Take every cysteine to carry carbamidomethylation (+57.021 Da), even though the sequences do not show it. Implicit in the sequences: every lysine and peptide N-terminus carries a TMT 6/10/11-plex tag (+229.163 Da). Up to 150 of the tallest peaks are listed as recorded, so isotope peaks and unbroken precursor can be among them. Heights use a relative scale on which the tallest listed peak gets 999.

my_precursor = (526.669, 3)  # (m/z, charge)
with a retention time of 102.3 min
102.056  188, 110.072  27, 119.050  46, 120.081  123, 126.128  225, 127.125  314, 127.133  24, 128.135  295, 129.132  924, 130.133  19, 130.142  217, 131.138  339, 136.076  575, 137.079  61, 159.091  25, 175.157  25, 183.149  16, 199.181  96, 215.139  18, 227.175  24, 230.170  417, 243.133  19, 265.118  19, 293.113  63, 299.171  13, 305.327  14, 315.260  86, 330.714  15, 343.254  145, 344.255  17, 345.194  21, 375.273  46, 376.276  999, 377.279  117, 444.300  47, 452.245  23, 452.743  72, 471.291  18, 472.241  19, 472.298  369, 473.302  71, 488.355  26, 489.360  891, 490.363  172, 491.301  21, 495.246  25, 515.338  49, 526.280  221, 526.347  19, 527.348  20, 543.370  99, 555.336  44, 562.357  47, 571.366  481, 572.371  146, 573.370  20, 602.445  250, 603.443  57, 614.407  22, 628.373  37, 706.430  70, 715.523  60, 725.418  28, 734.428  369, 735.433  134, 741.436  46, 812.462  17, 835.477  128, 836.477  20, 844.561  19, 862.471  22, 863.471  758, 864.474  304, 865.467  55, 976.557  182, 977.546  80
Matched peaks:
| m/z | ion |
|---|---|
| 376.276 | y1 +K |
| 489.360 | y2 +L |
| 602.445 | y3 +L |
| 715.523 | y4 +L |
| 343.254 | b1 +L |
| 472.298 | b2 +E |
| 571.366 | b3 +V |
| 734.428 | b4 +Y |
| 863.471 | b5 +E |
| 976.557 | b6 +L |
| 315.260 | a1 |
| 444.300 | a2 |
| 543.370 | a3 |
| 706.430 | a4 |
| 835.477 | a5 |
| 199.181 | int LL-CO |
| 215.139 | int EL-CO |
| 227.175 | int LL |
| 243.133 | int EL |
| 265.118 | int YE-CO |
| 293.113 | int YE |
| 102.056 | E immonium |
| 136.076 | Y immonium |
| 230.170 | whole tag |
| 126.128 | tag reporter |
| 127.125 | tag reporter |
| 127.133 | tag reporter |
| 128.135 | tag reporter |
| 129.132 | tag reporter |
| 130.133 | tag reporter |
| 130.142 | tag reporter |
| 131.138 | tag reporter |
| 137.079 | Y immonium isotope |
| 344.255 | b1 isotope |
| 377.279 | y1 isotope |
| 473.302 | b2 isotope |
| 490.363 | y2 isotope |
| 572.371 | b3 isotope |
| 573.370 | b3 2nd isotope |
| 603.443 | y3 isotope |
| 735.433 | b4 isotope |
| 836.477 | a5 isotope |
| 864.474 | b5 isotope |
Call: LEVYELLLK
Certainty: 0.99
Also possible: nothing close
Modifications: only the fixed ones
Formula: C70[13C]8H130N12[15N]2O19
Calculated monoisotopic mass: 1576.9846 Da
Matched intensity: 88%
Bond coverage: 8 of 8
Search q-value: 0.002
Protein match: Inter-alpha-trypsin inhibitor heavy chain 4 (ITIH4, A0ABI7XZM6)
Residues: 209-217
Taxon: Felis catus
Measured neutral mass: 1576.985 Da
Residues the ladder does not order: none

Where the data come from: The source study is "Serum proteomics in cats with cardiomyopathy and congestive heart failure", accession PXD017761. The material is from Felis catus. Sample conditions: material: serum. Proteolytic enzyme: trypsin. Data acquired on Q Exactive.